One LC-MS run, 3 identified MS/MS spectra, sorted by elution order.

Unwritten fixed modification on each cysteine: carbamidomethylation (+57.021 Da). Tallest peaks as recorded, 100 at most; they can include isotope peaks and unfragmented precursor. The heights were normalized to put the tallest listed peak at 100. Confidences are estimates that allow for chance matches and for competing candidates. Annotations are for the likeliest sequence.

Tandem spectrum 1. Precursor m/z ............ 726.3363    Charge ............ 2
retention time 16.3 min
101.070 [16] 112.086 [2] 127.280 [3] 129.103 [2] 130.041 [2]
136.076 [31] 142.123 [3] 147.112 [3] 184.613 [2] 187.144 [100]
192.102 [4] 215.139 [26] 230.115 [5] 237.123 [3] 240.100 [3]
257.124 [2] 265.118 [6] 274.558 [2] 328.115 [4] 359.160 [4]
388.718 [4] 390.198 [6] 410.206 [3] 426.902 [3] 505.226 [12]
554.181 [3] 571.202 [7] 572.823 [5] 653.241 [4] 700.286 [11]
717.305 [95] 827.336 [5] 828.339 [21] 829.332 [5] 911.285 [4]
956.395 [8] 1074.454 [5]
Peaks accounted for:
101.070 Imm-Q
129.103 y1-H2O
136.076 Imm-Y
147.112 y1
187.144 a2
215.139 b2
230.115 internal TQ
237.123 internal YT-CO
257.124 internal QQ
265.118 internal YT
328.115 internal PDD
359.160 y6^2
390.198 y3
505.226 y4
571.202 internal PDDNE
717.305 y6
828.339 y7-NH3
956.395 y8-NH3
Putative peptide: TIYTQQPDDNEK (0.99)
Modifications: none | Formula: C61H94N16O25 | Theoretical neutral mass: 1450.6576 Da | Intensity explained: 82% | Backbone bonds with an ion: 5 of 11 | Measured neutral mass: 1450.658 Da | Specificity: one end was not made by the enzyme | Residues the ladder does not order: T1-I2, Y3-Q6, P7-D8, N10-E11

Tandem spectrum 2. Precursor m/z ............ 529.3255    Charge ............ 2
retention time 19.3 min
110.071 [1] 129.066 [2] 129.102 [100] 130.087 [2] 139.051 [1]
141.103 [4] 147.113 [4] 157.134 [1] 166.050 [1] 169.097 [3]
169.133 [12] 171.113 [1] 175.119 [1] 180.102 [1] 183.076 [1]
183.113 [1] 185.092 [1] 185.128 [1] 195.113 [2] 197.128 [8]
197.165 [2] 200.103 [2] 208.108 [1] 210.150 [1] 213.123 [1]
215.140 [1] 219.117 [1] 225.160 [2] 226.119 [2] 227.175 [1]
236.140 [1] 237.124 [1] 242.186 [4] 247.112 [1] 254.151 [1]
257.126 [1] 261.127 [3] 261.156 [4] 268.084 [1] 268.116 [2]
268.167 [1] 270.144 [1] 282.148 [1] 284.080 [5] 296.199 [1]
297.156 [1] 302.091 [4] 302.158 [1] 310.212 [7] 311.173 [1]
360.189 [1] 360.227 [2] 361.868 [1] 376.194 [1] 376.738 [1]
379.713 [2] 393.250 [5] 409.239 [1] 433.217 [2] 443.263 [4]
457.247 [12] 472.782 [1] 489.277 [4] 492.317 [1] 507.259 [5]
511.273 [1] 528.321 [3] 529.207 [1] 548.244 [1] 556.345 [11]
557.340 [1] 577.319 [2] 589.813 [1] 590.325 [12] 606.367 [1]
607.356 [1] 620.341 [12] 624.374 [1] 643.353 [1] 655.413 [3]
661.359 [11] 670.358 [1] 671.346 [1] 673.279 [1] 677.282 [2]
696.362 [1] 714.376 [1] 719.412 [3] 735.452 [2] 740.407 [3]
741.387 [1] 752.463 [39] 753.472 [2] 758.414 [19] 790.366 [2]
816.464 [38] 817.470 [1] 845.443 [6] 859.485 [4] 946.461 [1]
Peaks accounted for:
129.102 y1-H2O
130.087 y1-NH3
147.113 y1
225.160 b2-NH3
242.186 b2
261.156 y2
302.158 y5-NH3^2
360.227 y3
443.263 y4-CH4SO
472.782 y8^2
507.259 y4
556.345 y5-CH4SO
620.341 y5
655.413 y6-CH4SO
719.412 y6
752.463 y7-CH4SO
753.472 y7-CH4SO 13C
816.464 y7
817.470 y7 13C
Putative peptide: IKPVLM(ox)VNK (0.99)
Modifications: oxidation on M6 | Formula: C48H88N12O12S | Theoretical neutral mass: 1056.6365 Da | Intensity explained: 55% | Backbone bonds with an ion: 8 of 8 | Measured neutral mass: 1056.636 Da | Residues the ladder does not order: none

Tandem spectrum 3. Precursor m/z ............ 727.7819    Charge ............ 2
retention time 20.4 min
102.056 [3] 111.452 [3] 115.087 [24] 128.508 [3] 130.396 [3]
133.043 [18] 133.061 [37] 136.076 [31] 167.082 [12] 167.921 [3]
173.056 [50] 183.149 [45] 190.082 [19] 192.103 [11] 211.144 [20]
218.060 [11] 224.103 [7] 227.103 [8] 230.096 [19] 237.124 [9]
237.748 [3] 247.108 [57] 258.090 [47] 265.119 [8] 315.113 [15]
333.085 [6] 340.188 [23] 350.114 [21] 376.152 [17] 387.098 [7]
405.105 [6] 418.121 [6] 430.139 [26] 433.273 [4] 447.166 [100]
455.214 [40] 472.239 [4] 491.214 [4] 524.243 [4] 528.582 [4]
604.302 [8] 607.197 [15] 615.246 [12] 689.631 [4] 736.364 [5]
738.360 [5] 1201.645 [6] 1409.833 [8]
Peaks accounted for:
102.056 Imm-E
133.043 Imm-C(cam)
133.061 y1
136.076 Imm-Y
173.056 y2-NH3
183.149 internal PI-CO
190.082 y2
211.144 internal PI
218.060 internal CG
227.103 internal EP
230.096 internal CP-CO
237.124 a2
247.108 b2-H2O
258.090 internal CP
265.119 b2
315.113 internal PCG
333.085 y3-NH3
340.188 internal EPI
350.114 y3
376.152 b3-H2O
387.098 internal EDC-H2O
405.105 internal EDC
418.121 internal CPC
430.139 y4-NH3
447.166 y4
455.214 internal PIED
491.214 b4
604.302 b5
607.197 y5
615.246 internal PIEDC
Putative peptide: YTEPIEDCPCGN (0.99)
Modifications: only the fixed ones | Formula: C59H87N15O24S2 | Theoretical neutral mass: 1453.5490 Da | Intensity explained: 86% | Backbone bonds with an ion: 8 of 11 | Measured neutral mass: 1453.549 Da | Specificity: one end was not made by the enzyme | Residues the ladder does not order: Y1-T2, E3-P4, E6-D7

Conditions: The sample derives from Acanthamoeba castellanii str. Neff. Recorded for this sample: strain: Neff; material: purified mature cyst walls. Cleaved with trypsin.